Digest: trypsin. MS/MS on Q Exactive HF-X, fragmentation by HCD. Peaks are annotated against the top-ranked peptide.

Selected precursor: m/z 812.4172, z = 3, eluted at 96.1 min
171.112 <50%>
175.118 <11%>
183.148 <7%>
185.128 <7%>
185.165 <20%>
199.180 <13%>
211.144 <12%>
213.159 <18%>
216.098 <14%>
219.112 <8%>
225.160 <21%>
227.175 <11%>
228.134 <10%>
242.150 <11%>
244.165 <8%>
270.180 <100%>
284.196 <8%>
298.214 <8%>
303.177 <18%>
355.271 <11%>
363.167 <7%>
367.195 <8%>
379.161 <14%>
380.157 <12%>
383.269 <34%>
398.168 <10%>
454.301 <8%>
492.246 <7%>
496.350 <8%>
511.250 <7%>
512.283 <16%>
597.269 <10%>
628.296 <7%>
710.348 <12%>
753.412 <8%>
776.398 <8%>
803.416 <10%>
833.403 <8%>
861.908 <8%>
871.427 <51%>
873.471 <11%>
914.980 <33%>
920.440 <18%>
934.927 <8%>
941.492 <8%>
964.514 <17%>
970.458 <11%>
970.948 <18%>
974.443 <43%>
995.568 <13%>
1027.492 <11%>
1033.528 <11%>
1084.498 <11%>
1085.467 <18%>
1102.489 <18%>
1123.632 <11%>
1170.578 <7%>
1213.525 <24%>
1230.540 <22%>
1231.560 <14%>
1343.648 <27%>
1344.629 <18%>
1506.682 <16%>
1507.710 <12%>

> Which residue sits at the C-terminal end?
K, that is, lysine.

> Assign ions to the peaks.
270.180 [b3]; 871.427 [y7]; 171.112 [b2]; 974.443 [y8]; 383.269 [b4]; 1343.648 [y11]; 1213.525 [y10-NH3]; 1230.540 [y10]; 185.165 [int. LV-CO]; 213.159 [int. LV]; 1102.489 [y9]; 1085.467 [y9-NH3]; 512.283 [y4]; 1506.682 [y12]; 216.098 [int. SQ]; 379.161 [int. SQY]; 199.180 [int. LI-CO]; 242.150 [int. LQ]; 227.175 [int. LI]; 355.271 [a4]; 970.458 [y16++]; 1084.498 [y9-H2O]; 934.927 [y15++]; 298.214 [int. LIA]; 219.112 [int. AF]; 496.350 [b5]; 185.128 [int. IA]; 492.246 [int. SQYL]; 363.167 [int. FSQ]

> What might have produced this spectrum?
1. GLVLIAFSQYLQQCPFDEHVK 0.99

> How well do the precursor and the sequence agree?
Expected m/z 812.4191; deviation -2.4 ppm.